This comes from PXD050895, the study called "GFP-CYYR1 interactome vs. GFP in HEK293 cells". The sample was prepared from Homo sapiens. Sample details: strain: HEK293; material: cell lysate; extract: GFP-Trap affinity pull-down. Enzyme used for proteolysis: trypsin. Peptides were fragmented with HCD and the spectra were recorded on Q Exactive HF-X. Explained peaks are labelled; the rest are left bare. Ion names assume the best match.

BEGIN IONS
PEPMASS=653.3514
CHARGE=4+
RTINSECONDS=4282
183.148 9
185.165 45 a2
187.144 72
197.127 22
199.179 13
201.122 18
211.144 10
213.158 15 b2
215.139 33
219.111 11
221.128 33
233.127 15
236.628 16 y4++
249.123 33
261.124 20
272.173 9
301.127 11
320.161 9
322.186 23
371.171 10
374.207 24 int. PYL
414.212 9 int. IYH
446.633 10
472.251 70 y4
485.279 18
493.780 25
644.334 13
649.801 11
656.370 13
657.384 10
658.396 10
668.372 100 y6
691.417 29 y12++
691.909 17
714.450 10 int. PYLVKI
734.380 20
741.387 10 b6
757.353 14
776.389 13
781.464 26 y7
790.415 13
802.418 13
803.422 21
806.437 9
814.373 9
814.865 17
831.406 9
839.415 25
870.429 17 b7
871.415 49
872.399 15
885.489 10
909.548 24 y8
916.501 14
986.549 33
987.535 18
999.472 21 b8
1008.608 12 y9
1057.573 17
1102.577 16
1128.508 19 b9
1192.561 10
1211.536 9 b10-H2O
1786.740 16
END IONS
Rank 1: VIYHLDEEETPYLVKIPVPAER, near certain
PTMs: none; Protein: Segment polarity protein dishevelled homolog DVL-2 (DVL2, O14641); Taxon: Homo sapiens; Neutral mass: 2609.376 Da; Order taken from the database: V1-I2, Y3-D6, P11-L13, P17-V18, P19-R22